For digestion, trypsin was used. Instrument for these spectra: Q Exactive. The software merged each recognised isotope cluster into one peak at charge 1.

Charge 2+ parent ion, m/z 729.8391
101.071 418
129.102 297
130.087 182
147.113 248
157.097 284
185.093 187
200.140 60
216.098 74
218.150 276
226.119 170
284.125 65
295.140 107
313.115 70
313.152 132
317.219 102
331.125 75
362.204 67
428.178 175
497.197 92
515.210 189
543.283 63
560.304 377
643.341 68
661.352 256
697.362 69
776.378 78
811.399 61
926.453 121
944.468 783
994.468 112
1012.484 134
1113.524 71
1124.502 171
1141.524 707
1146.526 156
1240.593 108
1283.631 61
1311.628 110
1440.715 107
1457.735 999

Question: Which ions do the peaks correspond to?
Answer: 147.11 [y1 +K], 362.20 [y3 +NT], 560.30 [y5 +PT], 661.35 [y6 +T], 776.38 [y7 +D], 944.47 [y9 +PA], 1146.53 [y11 +SD], 185.09 [b2 +SP], 313.15 [b3 +Q], 515.21 [b5 +SD], 129.10 [y1-H2O], 130.09 [y1-NH3], 543.28 [y5-NH3], 643.34 [y6-H2O], 926.45 [y9-H2O], 295.14 [b3-H2O], 497.20 [b5-H2O], 157.10 [a2], 216.10 [int. QS], 226.12 [int. PQ], 284.13 [int. DPA], 313.12 [int. QSD-H2O], 331.13 [int. QSD], 428.18 [int. PQSD], 101.07 [Imm-Q]

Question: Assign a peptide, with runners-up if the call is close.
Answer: SPQSDPADTPTNTK
Match probability: 0.98
Close rivals: n/a

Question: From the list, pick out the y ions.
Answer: y1, y3, y5, y6, y7, y9 and y11.

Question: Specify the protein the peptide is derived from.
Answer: Proliferation marker protein Ki-67 (MKI67, P46013), residues 1861 to 1874.

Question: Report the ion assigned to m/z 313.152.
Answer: The peak at m/z 313.152 is the ion b3, which here means the first 3 residues (SPQ), charge 1+.